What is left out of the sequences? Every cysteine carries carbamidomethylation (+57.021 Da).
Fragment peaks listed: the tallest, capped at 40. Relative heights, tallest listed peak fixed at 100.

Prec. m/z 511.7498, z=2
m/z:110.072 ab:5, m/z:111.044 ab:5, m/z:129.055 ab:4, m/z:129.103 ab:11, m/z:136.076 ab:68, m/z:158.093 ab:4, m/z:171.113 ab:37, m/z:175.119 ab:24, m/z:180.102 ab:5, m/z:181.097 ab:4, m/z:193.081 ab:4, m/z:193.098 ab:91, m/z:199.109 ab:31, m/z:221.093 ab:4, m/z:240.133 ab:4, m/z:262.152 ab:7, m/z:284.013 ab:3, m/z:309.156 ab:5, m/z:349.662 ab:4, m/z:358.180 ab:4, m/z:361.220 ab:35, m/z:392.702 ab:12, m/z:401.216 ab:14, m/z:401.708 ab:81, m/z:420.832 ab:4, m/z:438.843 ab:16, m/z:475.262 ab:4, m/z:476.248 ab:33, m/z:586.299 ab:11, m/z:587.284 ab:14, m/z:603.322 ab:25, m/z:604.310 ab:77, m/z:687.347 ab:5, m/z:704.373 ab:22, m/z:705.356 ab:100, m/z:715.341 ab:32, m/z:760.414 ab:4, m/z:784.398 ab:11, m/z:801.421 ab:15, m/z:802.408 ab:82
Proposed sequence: GYPTQN[+0.9840]VSR [95%]; alternatively GYPTQ[+0.9840]NVSR [5%]
Error: +2.1 ppm; Explained intensity: 79%; Precursor neutral mass: 1021.485 Da; Residues whose order the peaks leave open: G1-Y2
Peaks accounted for, assuming the first:
| m/z | ion |
|---|---|
| 136.08 | imm. Y |
| 158.09 | y1-NH3 |
| 171.11 | internal PT-CO |
| 175.12 | y1 |
| 181.10 | internal PT-H2O |
| 193.10 | a2 |
| 199.11 | internal PT |
| 221.09 | b2 |
| 262.15 | y2 |
| 361.22 | y3 |
| 392.70 | y7-H2O^2 |
| 401.71 | y7^2 |
| 476.25 | y4 |
| 586.30 | y5-H2O |
| 587.28 | y5-NH3 |
| 604.31 | y5 |
| 687.35 | y6-H2O |
| 705.36 | y6 |
| 784.40 | y7-H2O |
| 802.41 | y7 |

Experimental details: The origin of the sample is Homo sapiens. Fragment ions were generated by HCD.